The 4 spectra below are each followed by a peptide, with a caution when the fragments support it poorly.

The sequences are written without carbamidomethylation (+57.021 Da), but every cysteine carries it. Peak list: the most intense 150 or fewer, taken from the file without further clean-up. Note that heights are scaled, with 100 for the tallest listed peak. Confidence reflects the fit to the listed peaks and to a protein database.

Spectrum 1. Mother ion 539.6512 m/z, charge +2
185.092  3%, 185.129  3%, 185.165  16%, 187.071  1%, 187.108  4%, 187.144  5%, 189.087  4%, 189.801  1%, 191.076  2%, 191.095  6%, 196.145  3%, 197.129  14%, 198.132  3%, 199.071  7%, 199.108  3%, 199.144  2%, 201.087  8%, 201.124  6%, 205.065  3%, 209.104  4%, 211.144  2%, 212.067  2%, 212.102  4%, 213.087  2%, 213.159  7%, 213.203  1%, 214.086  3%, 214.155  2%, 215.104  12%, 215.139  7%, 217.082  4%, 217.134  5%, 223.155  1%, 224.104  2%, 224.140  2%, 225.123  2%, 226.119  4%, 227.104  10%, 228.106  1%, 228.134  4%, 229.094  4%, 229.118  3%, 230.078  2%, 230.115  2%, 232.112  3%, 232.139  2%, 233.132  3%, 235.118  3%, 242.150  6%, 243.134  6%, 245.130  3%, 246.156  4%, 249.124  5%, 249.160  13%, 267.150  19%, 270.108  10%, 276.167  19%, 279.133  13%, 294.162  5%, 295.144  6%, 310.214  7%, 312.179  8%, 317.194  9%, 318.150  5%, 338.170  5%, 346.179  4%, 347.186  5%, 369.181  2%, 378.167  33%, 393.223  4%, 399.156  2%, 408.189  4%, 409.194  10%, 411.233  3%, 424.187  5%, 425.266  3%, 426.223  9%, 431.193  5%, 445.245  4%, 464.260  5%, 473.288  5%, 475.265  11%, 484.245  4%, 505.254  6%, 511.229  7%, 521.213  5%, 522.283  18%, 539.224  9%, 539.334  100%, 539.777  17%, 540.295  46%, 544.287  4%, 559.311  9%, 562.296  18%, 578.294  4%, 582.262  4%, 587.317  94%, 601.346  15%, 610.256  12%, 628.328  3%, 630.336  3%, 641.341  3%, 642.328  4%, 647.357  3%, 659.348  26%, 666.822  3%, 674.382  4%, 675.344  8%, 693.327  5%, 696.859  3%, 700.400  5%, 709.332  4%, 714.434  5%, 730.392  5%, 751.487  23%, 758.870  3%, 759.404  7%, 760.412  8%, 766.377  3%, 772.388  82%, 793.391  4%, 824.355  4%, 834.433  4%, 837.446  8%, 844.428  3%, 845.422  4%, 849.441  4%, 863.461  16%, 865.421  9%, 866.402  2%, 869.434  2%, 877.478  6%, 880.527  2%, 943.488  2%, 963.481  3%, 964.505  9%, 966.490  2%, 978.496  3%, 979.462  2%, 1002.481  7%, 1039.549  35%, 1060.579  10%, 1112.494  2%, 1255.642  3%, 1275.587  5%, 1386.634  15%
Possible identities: no reliable match

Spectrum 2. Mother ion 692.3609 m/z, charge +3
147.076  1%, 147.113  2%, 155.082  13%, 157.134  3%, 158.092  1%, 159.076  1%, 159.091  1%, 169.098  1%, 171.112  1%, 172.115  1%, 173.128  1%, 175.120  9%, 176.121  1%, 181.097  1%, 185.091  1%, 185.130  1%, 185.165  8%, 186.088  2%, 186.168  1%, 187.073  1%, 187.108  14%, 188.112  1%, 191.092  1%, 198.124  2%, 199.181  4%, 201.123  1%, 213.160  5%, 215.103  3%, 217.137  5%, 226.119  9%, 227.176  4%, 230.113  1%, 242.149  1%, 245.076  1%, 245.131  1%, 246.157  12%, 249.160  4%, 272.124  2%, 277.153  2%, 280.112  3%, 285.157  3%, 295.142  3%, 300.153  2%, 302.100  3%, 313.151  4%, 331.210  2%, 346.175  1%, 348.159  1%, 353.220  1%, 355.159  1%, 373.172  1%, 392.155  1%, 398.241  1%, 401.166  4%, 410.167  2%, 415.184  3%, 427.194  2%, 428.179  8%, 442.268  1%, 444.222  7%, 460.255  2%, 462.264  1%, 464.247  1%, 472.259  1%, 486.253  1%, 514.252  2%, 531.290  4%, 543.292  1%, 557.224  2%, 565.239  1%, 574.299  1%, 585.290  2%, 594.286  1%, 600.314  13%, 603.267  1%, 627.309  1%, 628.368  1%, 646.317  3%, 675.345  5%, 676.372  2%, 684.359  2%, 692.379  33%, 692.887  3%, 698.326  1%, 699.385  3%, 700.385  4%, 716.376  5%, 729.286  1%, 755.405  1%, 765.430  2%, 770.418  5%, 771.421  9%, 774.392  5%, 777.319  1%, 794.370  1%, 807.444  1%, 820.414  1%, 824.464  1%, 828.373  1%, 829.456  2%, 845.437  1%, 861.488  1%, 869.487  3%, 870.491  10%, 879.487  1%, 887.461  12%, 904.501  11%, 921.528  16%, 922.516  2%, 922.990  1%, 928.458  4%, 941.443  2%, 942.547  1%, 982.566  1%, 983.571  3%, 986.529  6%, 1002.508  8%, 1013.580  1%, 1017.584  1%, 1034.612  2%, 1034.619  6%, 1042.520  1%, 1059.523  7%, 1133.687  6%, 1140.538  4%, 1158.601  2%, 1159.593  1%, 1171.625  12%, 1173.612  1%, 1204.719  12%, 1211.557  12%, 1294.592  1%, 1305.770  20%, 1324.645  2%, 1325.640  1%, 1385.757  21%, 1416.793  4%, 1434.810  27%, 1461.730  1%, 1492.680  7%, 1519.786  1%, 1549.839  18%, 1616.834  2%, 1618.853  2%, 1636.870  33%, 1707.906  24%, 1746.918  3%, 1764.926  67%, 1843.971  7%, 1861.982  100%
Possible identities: no peptide assigned

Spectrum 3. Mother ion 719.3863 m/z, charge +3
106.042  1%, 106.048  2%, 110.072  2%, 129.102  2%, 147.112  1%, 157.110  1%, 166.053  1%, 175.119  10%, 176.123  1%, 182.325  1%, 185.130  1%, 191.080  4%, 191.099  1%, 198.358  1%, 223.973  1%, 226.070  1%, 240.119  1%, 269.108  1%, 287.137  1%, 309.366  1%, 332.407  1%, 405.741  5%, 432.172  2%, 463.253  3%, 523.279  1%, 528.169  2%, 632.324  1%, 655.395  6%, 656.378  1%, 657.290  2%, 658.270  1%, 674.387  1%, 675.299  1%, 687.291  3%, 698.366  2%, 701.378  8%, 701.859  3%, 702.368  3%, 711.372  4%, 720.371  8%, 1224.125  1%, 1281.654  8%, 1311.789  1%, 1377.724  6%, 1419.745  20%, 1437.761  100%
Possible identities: unassigned

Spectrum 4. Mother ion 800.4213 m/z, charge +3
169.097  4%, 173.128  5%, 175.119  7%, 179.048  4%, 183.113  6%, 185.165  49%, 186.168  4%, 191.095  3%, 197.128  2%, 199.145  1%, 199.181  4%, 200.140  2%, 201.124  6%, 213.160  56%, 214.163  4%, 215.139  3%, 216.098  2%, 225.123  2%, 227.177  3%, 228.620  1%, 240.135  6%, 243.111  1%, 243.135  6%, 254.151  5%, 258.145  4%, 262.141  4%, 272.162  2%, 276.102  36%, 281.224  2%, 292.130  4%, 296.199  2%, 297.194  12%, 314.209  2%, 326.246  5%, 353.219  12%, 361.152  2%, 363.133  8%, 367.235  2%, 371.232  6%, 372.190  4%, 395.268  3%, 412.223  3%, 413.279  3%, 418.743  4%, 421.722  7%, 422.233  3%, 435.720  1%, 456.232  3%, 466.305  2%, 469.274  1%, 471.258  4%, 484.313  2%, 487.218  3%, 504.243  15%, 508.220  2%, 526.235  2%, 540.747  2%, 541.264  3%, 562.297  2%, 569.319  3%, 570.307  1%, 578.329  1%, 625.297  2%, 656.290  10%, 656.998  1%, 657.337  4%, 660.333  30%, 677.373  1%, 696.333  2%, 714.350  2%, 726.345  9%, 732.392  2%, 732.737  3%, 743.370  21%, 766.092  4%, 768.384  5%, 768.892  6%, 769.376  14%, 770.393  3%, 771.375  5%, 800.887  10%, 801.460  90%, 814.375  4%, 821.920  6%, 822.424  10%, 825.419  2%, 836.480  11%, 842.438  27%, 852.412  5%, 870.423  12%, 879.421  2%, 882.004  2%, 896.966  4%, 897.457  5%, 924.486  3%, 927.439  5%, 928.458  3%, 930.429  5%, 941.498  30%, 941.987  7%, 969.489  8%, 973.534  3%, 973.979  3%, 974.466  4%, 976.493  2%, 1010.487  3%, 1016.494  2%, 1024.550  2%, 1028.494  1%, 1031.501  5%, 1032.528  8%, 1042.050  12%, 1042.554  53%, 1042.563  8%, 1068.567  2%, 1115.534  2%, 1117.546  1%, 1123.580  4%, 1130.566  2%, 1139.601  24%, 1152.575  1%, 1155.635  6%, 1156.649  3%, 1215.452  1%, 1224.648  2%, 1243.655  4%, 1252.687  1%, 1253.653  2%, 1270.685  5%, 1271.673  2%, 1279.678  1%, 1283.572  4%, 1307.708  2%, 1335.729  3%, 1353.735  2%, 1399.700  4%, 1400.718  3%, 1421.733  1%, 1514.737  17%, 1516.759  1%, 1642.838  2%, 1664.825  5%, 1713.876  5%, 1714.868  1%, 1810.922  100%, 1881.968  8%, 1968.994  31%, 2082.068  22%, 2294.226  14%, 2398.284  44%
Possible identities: {"VTGWGPVRLAEYTVDVHGRMR": "possible, 50%", "anything else": "possible, 50%"}
Assignments:
| m/z | ion |
|---|---|
| 173.13 | a2 |
| 175.12 | y1 |
| 183.11 | b2-H2O |
| 201.12 | b2 |
| 240.14 | b3-H2O |
| 258.15 | b3 |
| 435.72 | y7^2+ |
| 852.41 | y7-H2O |
| 870.42 | y7 |
| 941.50 | y16-NH3^2+ |
| 969.49 | y8 |
| 1881.97 | y16-NH3 |

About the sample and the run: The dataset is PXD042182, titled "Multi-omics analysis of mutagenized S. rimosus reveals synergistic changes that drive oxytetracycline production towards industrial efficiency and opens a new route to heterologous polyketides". Sample from Streptomyces rimosus subsp. rimosus. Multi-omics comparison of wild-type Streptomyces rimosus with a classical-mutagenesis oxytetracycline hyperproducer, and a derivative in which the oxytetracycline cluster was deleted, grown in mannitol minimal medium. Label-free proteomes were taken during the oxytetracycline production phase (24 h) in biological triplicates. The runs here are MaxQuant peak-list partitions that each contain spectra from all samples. Proteolysis: trypsin. Acquired on Q Exactive HF. Fragments with a clear isotope pattern were recalculated as singly charged ions.